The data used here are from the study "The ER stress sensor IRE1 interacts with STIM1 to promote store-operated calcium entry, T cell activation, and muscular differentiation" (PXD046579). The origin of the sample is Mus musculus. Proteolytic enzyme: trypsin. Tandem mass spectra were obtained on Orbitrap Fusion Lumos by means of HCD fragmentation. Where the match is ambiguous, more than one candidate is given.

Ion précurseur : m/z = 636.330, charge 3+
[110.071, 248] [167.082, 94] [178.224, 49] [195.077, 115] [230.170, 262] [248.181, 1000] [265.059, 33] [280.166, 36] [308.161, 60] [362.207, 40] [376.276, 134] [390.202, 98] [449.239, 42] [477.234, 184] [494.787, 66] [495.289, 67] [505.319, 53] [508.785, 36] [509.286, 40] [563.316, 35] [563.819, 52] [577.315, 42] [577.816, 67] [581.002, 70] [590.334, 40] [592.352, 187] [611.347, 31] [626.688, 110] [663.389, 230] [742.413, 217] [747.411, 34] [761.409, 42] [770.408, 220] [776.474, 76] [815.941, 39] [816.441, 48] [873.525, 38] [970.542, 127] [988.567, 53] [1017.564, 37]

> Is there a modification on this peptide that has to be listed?
Yes, list a TMT 6/10/11-plex tag on the N-terminus, carbamidomethylation on C1, phosphorylation on S7 and a TMT 6/10/11-plex tag on K13.

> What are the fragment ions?
376.276 y1 +K(tmt) | 505.319 y2 +E | 592.352 y3 +S | 663.389 y4 +A | 776.474 y5 +L | 873.525 y6 +P | 390.202 b1 +(tmt)-C(cam) | 477.234 b2 +S | 770.408 b5 +PPV | 362.207 a1 | 449.239 a2 | 742.413 a5 | 230.170 cleaved tag

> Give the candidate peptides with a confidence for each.
(tmt)-C(cam)SPPVPS(ph)PLASEK(tmt) [99%]

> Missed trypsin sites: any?
It has none.

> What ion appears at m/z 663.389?
The ion y4 accounts for m/z 663.389: the last 4 residues (ASEK), charge 1+.